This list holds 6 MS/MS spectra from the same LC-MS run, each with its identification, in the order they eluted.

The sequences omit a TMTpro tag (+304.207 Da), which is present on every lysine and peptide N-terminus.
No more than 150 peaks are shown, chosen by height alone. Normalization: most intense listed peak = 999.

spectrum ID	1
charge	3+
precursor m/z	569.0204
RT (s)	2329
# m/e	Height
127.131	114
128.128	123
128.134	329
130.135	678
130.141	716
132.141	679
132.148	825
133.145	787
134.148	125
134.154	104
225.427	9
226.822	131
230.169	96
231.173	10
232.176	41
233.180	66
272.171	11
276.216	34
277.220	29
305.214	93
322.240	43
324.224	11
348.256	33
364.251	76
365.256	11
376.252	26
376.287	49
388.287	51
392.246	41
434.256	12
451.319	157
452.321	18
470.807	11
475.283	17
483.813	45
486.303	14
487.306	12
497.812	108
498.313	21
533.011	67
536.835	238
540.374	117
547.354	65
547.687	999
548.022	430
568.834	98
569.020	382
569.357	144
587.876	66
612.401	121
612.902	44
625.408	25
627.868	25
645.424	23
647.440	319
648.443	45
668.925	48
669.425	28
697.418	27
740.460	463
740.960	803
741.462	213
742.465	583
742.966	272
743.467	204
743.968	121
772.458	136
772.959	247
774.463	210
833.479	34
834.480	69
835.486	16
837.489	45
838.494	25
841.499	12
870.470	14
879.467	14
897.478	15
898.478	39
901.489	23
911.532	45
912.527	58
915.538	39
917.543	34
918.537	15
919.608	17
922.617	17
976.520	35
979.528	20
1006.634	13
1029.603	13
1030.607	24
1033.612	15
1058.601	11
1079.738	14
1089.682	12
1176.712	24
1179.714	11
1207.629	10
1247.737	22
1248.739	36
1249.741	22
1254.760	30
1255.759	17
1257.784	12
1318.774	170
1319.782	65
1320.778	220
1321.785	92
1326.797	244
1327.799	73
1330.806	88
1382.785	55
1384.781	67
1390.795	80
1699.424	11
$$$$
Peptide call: SM(+15.99)SKPVK 90%
Modifications: oxidation on M2
Bonds covered: 4 of 6
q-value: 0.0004
Species: Bdellovibrio bacteriovorus
Explained peaks: 127.131 [reporter ion], 128.128 [reporter ion], 128.134 [reporter ion], 130.135 [reporter ion], 130.141 [reporter ion], 132.141 [reporter ion], 132.148 [reporter ion], 133.145 [reporter ion], 134.148 [reporter ion], 134.154 [reporter ion], 305.214 [cleaved tag], 324.224 [y3++], 364.251 [a1], 365.256 [a1 iso1], 392.246 [b1], 451.319 [y1], 452.321 [y1 iso1], 475.283 [b2-CH4SO], 540.374 [y4++], 547.687 [precursor-CH4SO+++], 548.022 [precursor-CH4SO+++ iso1], 569.020 [precursor+++], 569.357 [precursor+++ iso1], 627.868 [b6++], 647.440 [y3], 648.443 [y3 iso1], 1058.601 [b4], 1079.738 [y4]

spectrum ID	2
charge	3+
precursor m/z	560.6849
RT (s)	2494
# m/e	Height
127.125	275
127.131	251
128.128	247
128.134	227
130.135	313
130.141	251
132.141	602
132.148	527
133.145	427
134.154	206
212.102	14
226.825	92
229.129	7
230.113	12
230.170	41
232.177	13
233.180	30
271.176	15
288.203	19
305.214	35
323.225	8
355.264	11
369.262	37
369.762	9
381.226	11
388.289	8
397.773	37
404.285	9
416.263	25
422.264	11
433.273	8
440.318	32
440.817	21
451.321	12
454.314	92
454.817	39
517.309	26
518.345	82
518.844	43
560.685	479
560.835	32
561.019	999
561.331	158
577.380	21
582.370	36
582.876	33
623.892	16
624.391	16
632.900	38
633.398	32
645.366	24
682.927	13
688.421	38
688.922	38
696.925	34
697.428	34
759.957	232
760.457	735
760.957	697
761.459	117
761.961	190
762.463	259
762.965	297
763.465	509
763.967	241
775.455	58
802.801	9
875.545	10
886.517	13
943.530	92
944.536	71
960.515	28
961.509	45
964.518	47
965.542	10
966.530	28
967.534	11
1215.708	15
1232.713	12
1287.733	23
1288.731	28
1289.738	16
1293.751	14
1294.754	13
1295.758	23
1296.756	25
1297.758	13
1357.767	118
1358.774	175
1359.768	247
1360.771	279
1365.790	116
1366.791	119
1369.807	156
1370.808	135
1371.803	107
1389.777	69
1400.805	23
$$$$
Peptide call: KGLQQTQIR 90%
Modifications: only the fixed ones
Bonds covered: 7 of 8
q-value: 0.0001
Species: Bdellovibrio bacteriovorus
Explained peaks: 127.125 [reporter ion], 127.131 [reporter ion], 128.128 [reporter ion], 128.134 [reporter ion], 130.135 [reporter ion], 130.141 [reporter ion], 132.141 [reporter ion], 132.148 [reporter ion], 133.145 [reporter ion], 134.154 [reporter ion], 271.176 [y2-NH3], 288.203 [y2], 305.214 [cleaved tag], 369.262 [b1++], 369.762 [b1++ iso1], 397.773 [b2++], 416.263 [y3], 454.314 [b3++], 454.817 [b3++ iso1], 517.309 [y4], 518.345 [b4++], 518.844 [b4++ iso1], 560.685 [precursor+++], 582.370 [b5++], 582.876 [b5++ iso1], 623.892 [b6-H2O++], 624.391 [b6-H2O++ iso1], 632.900 [b6++], 633.398 [b6++ iso1], 645.366 [y5], 688.421 [b7-NH3++], 688.922 [b7-NH3++ iso1], 696.925 [b7++], 697.428 [b7++ iso1], 886.517 [y7], 943.530 [y8], 944.536 [y8 iso1]

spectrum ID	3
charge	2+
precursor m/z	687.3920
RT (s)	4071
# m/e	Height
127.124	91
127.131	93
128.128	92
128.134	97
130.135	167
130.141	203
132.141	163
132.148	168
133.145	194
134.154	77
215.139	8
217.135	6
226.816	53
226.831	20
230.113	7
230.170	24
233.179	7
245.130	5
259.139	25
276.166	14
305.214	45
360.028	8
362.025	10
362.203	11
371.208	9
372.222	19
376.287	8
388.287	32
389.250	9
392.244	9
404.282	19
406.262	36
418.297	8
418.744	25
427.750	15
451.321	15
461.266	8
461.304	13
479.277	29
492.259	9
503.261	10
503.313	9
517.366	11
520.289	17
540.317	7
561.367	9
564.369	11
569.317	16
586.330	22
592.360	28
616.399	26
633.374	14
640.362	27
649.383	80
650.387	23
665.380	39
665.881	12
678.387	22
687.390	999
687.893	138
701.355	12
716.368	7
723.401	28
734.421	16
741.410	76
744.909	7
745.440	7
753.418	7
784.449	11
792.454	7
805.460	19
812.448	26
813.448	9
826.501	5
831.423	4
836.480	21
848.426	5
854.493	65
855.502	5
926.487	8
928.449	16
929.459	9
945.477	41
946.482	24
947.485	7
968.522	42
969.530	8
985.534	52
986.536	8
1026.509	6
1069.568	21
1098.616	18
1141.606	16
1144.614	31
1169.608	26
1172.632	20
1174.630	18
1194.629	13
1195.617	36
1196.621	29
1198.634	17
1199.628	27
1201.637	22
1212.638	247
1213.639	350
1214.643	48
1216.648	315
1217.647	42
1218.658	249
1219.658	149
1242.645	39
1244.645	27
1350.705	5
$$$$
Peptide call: TYATIMLTR 99%
Modifications: only the fixed ones
Bonds covered: 7 of 8
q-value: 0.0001
Species: Bdellovibrio bacteriovorus
Explained peaks: 127.124 [reporter ion], 127.131 [reporter ion], 128.128 [reporter ion], 128.134 [reporter ion], 130.135 [reporter ion], 130.141 [reporter ion], 132.141 [reporter ion], 132.148 [reporter ion], 133.145 [reporter ion], 134.154 [reporter ion], 259.139 [y2-NH3], 276.166 [y2], 305.214 [cleaved tag], 372.222 [y3-NH3], 389.250 [y3], 406.262 [b1], 503.261 [y4-NH3], 520.289 [y4], 633.374 [y5], 640.362 [b3], 678.387 [precursor-H2O++], 687.390 [precursor++], 687.893 [precursor++ iso1], 723.401 [b4-H2O], 734.421 [y6], 741.410 [b4], 805.460 [y7], 826.501 [a5], 836.480 [b5-H2O], 854.493 [b5], 855.502 [b5 iso1], 968.522 [y8], 969.530 [y8 iso1], 985.534 [b6], 986.536 [b6 iso1], 1098.616 [b7]

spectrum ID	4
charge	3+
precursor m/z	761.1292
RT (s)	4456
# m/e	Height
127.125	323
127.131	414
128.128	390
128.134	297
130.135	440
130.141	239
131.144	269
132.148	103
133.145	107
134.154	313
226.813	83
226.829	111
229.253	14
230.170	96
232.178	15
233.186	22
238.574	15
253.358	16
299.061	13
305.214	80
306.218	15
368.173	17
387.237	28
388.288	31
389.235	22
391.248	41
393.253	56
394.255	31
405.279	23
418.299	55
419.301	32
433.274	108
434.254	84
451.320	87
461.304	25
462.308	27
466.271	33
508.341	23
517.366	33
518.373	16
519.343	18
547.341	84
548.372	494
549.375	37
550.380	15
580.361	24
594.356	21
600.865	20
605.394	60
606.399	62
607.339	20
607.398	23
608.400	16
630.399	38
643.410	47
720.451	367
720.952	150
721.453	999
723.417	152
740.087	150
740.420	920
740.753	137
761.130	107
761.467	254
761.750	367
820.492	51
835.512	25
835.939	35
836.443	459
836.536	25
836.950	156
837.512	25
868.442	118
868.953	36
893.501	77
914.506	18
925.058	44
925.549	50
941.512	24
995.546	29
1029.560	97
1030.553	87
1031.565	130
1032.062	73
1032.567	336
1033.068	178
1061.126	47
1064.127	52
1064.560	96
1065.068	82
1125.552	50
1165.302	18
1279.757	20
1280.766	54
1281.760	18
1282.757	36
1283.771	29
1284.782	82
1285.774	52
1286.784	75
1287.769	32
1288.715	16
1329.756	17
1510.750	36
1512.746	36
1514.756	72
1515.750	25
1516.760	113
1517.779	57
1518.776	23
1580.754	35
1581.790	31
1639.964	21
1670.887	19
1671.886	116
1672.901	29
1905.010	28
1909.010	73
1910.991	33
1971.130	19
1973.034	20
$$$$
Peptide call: QPLPVLEGMKEK 90%
Modifications: only the fixed ones
Bonds covered: 6 of 11
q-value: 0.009
Species: Bdellovibrio bacteriovorus
Explained peaks: 127.125 [reporter ion], 127.131 [reporter ion], 128.128 [reporter ion], 128.134 [reporter ion], 130.135 [reporter ion], 130.141 [reporter ion], 131.144 [reporter ion], 132.148 [reporter ion], 133.145 [reporter ion], 134.154 [reporter ion], 305.214 [cleaved tag], 306.218 [cleaved tag iso1], 405.279 [a1], 433.274 [b1], 451.320 [y1], 580.361 [y2], 600.865 [y5++], 643.410 [b3], 761.130 [precursor+++], 761.467 [precursor+++ iso1], 925.058 [y11++], 1329.756 [y6]

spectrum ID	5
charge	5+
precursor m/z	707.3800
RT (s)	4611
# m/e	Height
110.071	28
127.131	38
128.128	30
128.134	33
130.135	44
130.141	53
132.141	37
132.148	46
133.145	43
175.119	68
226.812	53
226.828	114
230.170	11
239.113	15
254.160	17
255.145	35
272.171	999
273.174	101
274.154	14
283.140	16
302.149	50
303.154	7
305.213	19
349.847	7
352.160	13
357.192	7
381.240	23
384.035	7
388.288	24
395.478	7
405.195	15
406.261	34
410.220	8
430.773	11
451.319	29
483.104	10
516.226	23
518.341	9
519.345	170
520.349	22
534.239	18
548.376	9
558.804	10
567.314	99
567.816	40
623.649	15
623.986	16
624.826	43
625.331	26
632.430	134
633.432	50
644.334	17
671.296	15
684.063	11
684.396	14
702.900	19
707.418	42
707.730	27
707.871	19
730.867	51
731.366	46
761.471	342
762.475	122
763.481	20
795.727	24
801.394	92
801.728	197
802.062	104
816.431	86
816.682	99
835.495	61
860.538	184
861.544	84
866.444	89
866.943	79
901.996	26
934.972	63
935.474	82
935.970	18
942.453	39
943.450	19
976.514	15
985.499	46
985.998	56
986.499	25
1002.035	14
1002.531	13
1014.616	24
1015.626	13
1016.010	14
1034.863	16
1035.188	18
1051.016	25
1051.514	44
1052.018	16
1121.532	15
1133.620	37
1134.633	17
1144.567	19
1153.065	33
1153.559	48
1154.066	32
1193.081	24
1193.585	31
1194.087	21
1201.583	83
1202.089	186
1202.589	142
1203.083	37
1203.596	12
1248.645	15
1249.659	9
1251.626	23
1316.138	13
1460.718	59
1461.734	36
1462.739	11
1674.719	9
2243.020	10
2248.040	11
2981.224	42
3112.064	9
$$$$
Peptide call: TLIEVPGFMTHSAIPDDKRGDSGIDPR 90%
Modifications: only the fixed ones
Bonds covered: 12 of 26
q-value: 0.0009
Species: Bdellovibrio bacteriovorus
Explained peaks: 110.071 [immonium H], 127.131 [reporter ion], 128.128 [reporter ion], 128.134 [reporter ion], 130.135 [reporter ion], 130.141 [reporter ion], 132.141 [reporter ion], 132.148 [reporter ion], 133.145 [reporter ion], 175.119 [y1], 239.113 [internal TH], 254.160 [y2-H2O], 255.145 [y2-NH3], 272.171 [y2], 273.174 [y2 iso1], 302.149 [internal PGF], 303.154 [internal PGF iso1], 305.213 [cleaved tag], 406.261 [b1], 519.345 [b2], 520.349 [b2 iso1], 534.239 [internal PGFMT], 632.430 [b3], 633.432 [b3 iso1], 644.334 [y6], 671.296 [internal PGFMTH], 702.900 [y10++], 761.471 [b4], 762.475 [b4 iso1], 763.481 [b4 iso2], 860.538 [b5], 861.544 [b5 iso1], 866.444 [y13++], 866.943 [y13++ iso1], 1002.035 [y16++], 1002.531 [y16++ iso1], 1014.616 [b7], 1015.626 [b7 iso1], 1251.626 [y20-NH3++]

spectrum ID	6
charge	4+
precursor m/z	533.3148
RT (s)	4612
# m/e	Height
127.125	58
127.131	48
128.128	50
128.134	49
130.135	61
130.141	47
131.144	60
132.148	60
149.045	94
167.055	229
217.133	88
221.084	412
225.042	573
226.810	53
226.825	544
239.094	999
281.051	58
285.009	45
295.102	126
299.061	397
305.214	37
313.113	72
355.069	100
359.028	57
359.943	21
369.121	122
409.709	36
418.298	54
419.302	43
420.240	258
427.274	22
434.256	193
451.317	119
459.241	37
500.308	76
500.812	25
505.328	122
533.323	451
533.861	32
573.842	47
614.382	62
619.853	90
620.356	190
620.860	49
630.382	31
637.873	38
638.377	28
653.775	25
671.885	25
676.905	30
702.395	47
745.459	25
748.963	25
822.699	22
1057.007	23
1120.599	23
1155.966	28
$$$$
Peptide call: DKFFQELYK 90%
Modifications: only the fixed ones
Bonds covered: 7 of 8
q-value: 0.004
Species: Bdellovibrio bacteriovorus
Explained peaks: 127.125 [reporter ion], 127.131 [reporter ion], 128.128 [reporter ion], 128.134 [reporter ion], 130.135 [reporter ion], 130.141 [reporter ion], 131.144 [reporter ion], 132.148 [reporter ion], 305.214 [cleaved tag], 420.240 [b1], 451.317 [y1], 500.308 [b3++], 500.812 [b3++ iso1], 573.842 [b4++], 614.382 [y2], 637.873 [b5++], 638.377 [b5++ iso1], 702.395 [b6++]

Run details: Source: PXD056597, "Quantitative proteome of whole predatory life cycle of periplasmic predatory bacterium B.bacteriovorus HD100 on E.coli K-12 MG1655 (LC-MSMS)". Derived from Bdellovibrio bacteriovorus HD100. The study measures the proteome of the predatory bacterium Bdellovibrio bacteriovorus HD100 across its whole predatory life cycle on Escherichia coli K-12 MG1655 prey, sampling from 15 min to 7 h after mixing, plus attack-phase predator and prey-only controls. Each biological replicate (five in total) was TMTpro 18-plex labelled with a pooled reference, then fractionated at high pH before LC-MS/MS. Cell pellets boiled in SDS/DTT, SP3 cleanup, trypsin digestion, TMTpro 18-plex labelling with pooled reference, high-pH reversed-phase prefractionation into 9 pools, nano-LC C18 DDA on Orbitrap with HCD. Experimental condition: strain: HD100 and K-12 MG1655; material: cell pellet; genotype: wild type; medium: Ca/HEPES buffer. Digest: trypsin. Measurements were performed with Orbitrap Fusion Lumos as the instrument.